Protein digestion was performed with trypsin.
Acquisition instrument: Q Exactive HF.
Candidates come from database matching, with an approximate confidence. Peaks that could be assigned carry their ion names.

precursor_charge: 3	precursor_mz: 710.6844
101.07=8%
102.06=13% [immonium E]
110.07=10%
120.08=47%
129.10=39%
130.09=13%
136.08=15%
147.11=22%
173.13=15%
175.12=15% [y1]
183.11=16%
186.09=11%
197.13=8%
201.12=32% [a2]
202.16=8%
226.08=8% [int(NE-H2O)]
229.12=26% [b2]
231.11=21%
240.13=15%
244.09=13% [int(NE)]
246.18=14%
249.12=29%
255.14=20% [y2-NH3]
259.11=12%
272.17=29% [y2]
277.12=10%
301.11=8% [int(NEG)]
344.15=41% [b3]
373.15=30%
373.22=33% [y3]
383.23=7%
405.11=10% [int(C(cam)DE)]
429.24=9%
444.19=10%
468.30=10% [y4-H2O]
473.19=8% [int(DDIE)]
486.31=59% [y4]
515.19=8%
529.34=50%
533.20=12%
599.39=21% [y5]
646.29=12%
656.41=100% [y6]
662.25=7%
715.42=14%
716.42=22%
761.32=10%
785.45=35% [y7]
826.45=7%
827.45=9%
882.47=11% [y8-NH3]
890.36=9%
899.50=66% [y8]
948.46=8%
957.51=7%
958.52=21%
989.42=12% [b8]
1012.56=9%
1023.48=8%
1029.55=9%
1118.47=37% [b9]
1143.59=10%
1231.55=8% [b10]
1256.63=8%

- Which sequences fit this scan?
  LDDIEKC(cam)DEINEGLLTPR
Chance of being right: 0.99

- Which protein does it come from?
  FHA domain-containing protein (HCBAA847_1433, A0AAI8MN42), residues 124 to 141.

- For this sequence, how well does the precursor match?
  Theoretical m/z = 710.6843, thus error = +0.2 ppm.

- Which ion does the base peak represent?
  The peak at m/z 656.41 belongs to y6, i.e. the last 6 residues (GLLTPR), charge 1+.

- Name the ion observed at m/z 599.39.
  Peak m/z 599.39 -> y5: the last 5 residues (LLTPR), charge 1+.